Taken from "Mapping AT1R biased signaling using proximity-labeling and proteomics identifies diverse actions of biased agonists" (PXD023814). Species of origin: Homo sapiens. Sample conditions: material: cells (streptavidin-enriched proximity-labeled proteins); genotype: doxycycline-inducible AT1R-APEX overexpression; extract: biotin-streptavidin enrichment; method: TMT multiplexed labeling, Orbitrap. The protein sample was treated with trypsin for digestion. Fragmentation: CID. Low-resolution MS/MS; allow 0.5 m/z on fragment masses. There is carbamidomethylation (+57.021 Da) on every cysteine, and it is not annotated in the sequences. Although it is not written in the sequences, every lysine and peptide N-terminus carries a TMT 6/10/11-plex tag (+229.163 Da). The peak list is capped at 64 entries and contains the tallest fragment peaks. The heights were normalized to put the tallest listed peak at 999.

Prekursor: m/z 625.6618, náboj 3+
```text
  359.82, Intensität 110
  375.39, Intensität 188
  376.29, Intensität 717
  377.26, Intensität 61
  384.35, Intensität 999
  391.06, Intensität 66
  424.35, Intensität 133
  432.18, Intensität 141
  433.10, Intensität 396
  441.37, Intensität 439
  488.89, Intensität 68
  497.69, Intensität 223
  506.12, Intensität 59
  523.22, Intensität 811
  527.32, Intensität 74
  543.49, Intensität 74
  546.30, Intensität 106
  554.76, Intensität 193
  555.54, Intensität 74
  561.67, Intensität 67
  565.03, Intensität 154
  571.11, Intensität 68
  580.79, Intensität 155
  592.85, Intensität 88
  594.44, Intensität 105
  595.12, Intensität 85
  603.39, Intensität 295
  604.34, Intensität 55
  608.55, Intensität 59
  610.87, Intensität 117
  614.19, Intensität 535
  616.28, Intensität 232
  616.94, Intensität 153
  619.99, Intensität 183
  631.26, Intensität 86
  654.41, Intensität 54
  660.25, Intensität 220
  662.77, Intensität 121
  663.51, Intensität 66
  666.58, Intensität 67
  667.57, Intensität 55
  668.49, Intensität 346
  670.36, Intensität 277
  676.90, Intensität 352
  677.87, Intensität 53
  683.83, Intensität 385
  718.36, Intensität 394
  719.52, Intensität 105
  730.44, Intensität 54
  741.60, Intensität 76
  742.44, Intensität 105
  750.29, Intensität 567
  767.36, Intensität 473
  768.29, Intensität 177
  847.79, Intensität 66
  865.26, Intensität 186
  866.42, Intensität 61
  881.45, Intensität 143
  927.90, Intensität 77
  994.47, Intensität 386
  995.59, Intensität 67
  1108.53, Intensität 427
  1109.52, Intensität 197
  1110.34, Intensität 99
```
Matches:
#1 STDNAFENPFFK [99%]
Elemental formula: C81[13C]8H129N17[15N]2O25
Theoretical neutral mass: 1873.9616 Da
Error: +1.0 ppm
Cleavages seen: 7 of 11
Protein: Disabled homolog 2 (DAB2, P98082)
Protein positions: 729-740
Neutral mass: 1873.964 Da
Order not fixed by the main ion series: S1-A5
Fragment matches:
mz,ion
359.82,b5^2+
376.29,y1
377.26,y1 isotope
384.35,y4^2+
424.35,b6-H2O^2+
433.10,b6^2+
441.37,y5^2+
488.89,b7-H2O^2+
497.69,b7^2+
523.22,y2
554.76,b8^2+
594.44,b9-H2O^2+
603.39,b9^2+
619.99,prec-H2O^3+
670.36,y3
676.90,b10^2+
718.36,b5
719.52,b5 isotope
750.29,b11^2+
767.36,y4
768.29,y4 isotope
865.26,b6
866.42,b6 isotope
881.45,y5
994.47,b7
995.59,b7 isotope
1108.53,b8
1109.52,b8 isotope